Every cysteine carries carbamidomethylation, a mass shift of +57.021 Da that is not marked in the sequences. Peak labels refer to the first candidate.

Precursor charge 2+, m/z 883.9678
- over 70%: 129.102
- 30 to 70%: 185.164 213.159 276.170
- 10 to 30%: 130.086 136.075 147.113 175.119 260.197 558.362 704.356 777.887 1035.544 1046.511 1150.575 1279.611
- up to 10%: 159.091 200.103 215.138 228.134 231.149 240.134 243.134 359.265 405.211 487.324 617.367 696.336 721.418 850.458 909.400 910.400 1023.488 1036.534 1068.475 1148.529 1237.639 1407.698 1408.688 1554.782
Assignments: {"147.113": "y1", "260.197": "y2", "359.265": "y3", "487.324": "y4", "558.362": "y5", "721.418": "y6", "850.458": "y7", "1035.544": "y9", "1150.575": "y10", "1279.611": "y11", "1407.698": "y12", "704.356": "y12 2+", "1554.782": "y13", "777.887": "y13 2+", "213.159": "b2", "617.367": "b5", "1046.511": "b9", "1408.688": "b12", "129.102": "y1-H2O", "130.086": "y1-NH3", "696.336": "b12-NH3 2+", "185.164": "a2", "200.103": "AQ internal", "228.134": "QV internal", "276.170": "FK internal", "405.211": "FKE internal", "136.075": "imm(Y)"}
Ranked matches:
* LVFKEDGQEYAQVIK: secure, 99%
PTMs: none
Mass error: -2.3 ppm
Bonds covered: 12 of 14
Observed mass: 1765.921 Da
Order taken from the database: L1-V2, G7-Q8

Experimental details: The sample derives from Homo sapiens. Experimental condition: clinical group: rheumatoid arthritis; material: CD8+ T cells; treatment: tocilizumab; time: 4 months; method: LC-MS/MS Q Exactive. Fragmentation | HCD.